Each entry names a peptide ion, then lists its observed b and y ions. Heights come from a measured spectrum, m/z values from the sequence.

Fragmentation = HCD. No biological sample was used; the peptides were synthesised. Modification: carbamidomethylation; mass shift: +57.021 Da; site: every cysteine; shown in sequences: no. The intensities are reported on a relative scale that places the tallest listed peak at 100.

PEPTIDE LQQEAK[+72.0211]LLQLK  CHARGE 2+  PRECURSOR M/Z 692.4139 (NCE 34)
147.113 | 45 "y1"
242.150 | 100 "b2"
260.197 | 32 "y2"
370.208 | 18 "b3"
388.255 | 34 "y3"
501.340 | 49 "y4"
614.424 | 51 "y5"
770.404 | 21 "b6"
814.540 | 35 "y6"
883.488 | 12 "b7"
885.577 | 53 "y7"
1014.619 | 51 "y8"
1142.678 | 92 "y9"

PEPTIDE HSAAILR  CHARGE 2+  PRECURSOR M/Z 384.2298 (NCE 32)
175.119 | 35 "y1"
225.098 | 29 "b2"
272.184 | 4 "y5²⁺"
288.203 | 2 "y2"
296.135 | 4 "b3"
367.172 | 15 "b4"
401.287 | 2 "y3"
472.324 | 16 "y4"
480.257 | 4 "b5"
543.361 | 40 "y5"
593.341 | 1 "b6"
630.393 | 100 "y6"

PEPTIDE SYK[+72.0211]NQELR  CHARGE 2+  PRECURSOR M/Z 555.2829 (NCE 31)
175.119 | 36 "y1"
251.103 | 16 "b2"
283.134 | 1 "b4²⁺"
288.203 | 29 "y2"
347.164 | 1 "b5²⁺"
417.246 | 9 "y3"
430.235 | 21 "y6²⁺"
451.219 | 26 "b3"
511.767 | 7 "y7²⁺"
545.304 | 29 "y4"
565.262 | 4 "b4"
659.347 | 100 "y5"
693.320 | 1 "b5"
859.463 | 95 "y6"
935.447 | 1 "b7"
1022.527 | 2 "y7"

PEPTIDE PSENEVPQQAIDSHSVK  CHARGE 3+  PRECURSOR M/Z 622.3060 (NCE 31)
147.113 | 39 "y1"
185.092 | 20 "b2"
246.181 | 7 "y2"
279.156 | 6 "y5²⁺"
314.135 | 12 "b3"
333.213 | 8 "y3"
393.211 | 10 "y7²⁺"
428.178 | 15 "b4"
428.730 | 2 "y8²⁺"
470.272 | 9 "y4"
492.759 | 2 "y9²⁺"
556.788 | 3 "y10²⁺"
557.220 | 96 "b5"
557.304 | 38 "y5"
605.315 | 100 "y11²⁺"
654.849 | 2 "y12²⁺"
656.289 | 88 "b6"
672.331 | 54 "y6"
753.341 | 9 "b7"
785.415 | 55 "y7"
810.368 | 5 "b15²⁺"
840.913 | 2 "y15²⁺"
856.452 | 43 "y8"
881.400 | 13 "b8"
884.429 | 5 "y16²⁺"
984.511 | 23 "y9"
1080.496 | 5 "b10"
1112.569 | 2 "y10"
1193.580 | 2 "b11"
1209.622 | 21 "y11"

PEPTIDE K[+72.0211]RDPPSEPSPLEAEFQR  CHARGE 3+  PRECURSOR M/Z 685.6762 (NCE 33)
175.119 | 7 "y1"
236.629 | 1 "b3²⁺"
285.156 | 3 "b4²⁺"
303.178 | 3 "y2"
333.682 | 2 "b5²⁺"
357.224 | 4 "b2"
377.198 | 3 "b6²⁺"
441.719 | 5 "b7²⁺"
446.730 | 1 "y7²⁺"
450.246 | 13 "y3"
472.251 | 37 "b3"
490.246 | 3 "b8²⁺"
495.256 | 49 "y8²⁺"
533.762 | 2 "b9²⁺"
538.772 | 4 "y9²⁺"
569.304 | 14 "b4"
579.289 | 14 "y4"
582.288 | 1 "b10²⁺"
587.299 | 5 "y10²⁺"
650.326 | 39 "y5"
753.389 | 18 "b6"
779.368 | 60 "y6"
803.391 | 6 "b14²⁺"
882.432 | 100 "b7"
892.452 | 30 "y7"
989.505 | 74 "y8"
1066.516 | 26 "b9"
1076.537 | 18 "y9"
1173.590 | 27 "y10"
1389.664 | 1 "y12"

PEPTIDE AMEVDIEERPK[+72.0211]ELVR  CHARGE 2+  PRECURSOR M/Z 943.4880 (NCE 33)
175.119 | 56 "y1"
203.085 | 17 "b2"
274.187 | 2 "y2"
332.127 | 27 "b3"
387.271 | 16 "y3"
431.196 | 6 "b4"
485.296 | 27 "y7²⁺"
546.223 | 10 "b5"
549.817 | 34 "y8²⁺"
614.338 | 5 "y9²⁺"
670.880 | 100 "y10²⁺"
728.394 | 7 "y11²⁺"
750.356 | 2 "b12²⁺"
777.928 | 23 "y12²⁺"
813.483 | 31 "y6"
856.432 | 2 "b14²⁺"
969.584 | 4 "y7"
1073.493 | 12 "b9"
1098.627 | 3 "y8"
1370.662 | 2 "b11"
1499.705 | 14 "b12"
1612.789 | 4 "b13"
1711.857 | 13 "b14"

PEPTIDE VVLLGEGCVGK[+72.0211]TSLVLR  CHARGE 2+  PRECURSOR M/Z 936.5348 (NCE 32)
175.119 | 24 "y1"
199.144 | 100 "b2"
288.203 | 30 "y2"
312.228 | 31 "b3"
387.271 | 7 "y3"
425.312 | 5 "b4"
500.355 | 11 "y4"
587.388 | 11 "y5"
592.821 | 9 "b11²⁺"
688.435 | 9 "y6"
780.924 | 8 "y14²⁺"
888.551 | 17 "y7"
945.573 | 91 "y8"
1044.641 | 22 "y9"
1261.693 | 3 "y11"
1447.757 | 17 "y13"
1560.841 | 4 "y14"

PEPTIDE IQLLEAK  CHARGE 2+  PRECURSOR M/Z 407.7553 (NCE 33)
147.113 | 63 "y1"
218.150 | 100 "y2"
242.150 | 63 "b2"
347.193 | 37 "y3"
355.234 | 16 "b3"
460.277 | 46 "y4"
573.361 | 58 "y5"
701.419 | 28 "y6"

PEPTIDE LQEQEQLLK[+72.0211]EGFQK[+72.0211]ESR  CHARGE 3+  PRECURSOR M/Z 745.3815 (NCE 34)
175.119 | 28 "y1"
242.150 | 17 "b2"
262.151 | 23 "y2"
371.193 | 9 "b3"
391.194 | 15 "y3"
499.251 | 6 "b4"
591.310 | 29 "y4"
628.294 | 14 "b5"
719.368 | 26 "y5"
756.352 | 16 "b6"
866.437 | 20 "y6"
869.436 | 15 "b7"
923.458 | 100 "y7"
982.520 | 9 "b8"
1052.501 | 81 "y8"
1252.617 | 40 "y9"
1365.701 | 10 "y10"

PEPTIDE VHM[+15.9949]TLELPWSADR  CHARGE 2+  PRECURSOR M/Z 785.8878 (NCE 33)
175.119 | 56 "y1"
237.135 | 100 "b2"
290.146 | 3 "y2"
366.177 | 3 "y6²⁺"
384.170 | 20 "b3"
448.215 | 8 "y4"
485.218 | 10 "b4"
598.302 | 3 "b5"
727.344 | 12 "b6"
731.347 | 59 "y6"
736.354 | 20 "y12²⁺"
840.428 | 4 "b7"
844.431 | 34 "y7"
973.474 | 36 "y8"
1086.558 | 26 "y9"
1187.605 | 60 "y10"
1334.641 | 31 "y11"

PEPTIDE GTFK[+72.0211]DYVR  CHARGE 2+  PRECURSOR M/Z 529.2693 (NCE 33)
159.076 | 11 "b2"
175.119 | 33 "y1"
274.187 | 7 "y2"
376.701 | 6 "y5²⁺"
437.251 | 39 "y3"
450.235 | 20 "y6²⁺"
552.278 | 99 "y4"
752.394 | 100 "y5"
899.462 | 66 "y6"

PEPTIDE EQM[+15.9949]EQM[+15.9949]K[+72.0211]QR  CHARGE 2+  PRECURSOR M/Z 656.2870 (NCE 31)
175.119 | 100 "y1"
258.108 | 26 "b2"
303.178 | 81 "y2"
389.697 | 18 "y5²⁺"
405.144 | 3 "b3"
503.294 | 79 "y3"
527.736 | 6 "y7²⁺"
534.186 | 2 "b4"
591.766 | 1 "y8²⁺"
650.329 | 63 "y4"
778.388 | 50 "y5"
907.430 | 65 "y6"
1054.466 | 30 "y7"
1137.455 | 4 "b8"